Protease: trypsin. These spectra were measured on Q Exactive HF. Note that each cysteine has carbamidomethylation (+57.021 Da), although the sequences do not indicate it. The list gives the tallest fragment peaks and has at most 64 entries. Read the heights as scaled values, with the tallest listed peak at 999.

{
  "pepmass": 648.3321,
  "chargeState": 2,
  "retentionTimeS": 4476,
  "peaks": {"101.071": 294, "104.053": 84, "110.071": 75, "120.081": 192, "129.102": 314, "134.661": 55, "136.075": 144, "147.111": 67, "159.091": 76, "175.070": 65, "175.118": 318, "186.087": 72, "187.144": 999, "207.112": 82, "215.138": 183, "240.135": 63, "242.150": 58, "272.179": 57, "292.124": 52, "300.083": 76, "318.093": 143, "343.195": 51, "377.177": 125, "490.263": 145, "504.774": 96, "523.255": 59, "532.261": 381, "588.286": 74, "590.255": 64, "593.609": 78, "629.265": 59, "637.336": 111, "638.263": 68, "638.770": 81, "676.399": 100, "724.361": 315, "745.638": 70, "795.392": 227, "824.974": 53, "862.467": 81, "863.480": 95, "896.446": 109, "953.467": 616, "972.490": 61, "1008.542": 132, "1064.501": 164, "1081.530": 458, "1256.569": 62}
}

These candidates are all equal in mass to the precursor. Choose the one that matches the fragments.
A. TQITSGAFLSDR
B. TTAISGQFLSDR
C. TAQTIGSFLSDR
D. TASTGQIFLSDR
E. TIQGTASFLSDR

The answer is TIQGTASFLSDR, option E. The b and y ion matches total 6 for A, 4 for B, 5 for C, 4 for D and 11 for E.

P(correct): 0.99
Explained peaks:
101.071: immonium Q
120.081: immonium F
175.118: y1
186.087: internal QG
187.144: a2
215.138: b2
242.150: internal IQ
343.195: b3
377.177: y3
490.263: y4
532.261: y10-H2O++
637.336: y5
724.361: y6
795.392: y7
896.446: y8
953.467: y9
1064.501: y10-NH3
1081.530: y10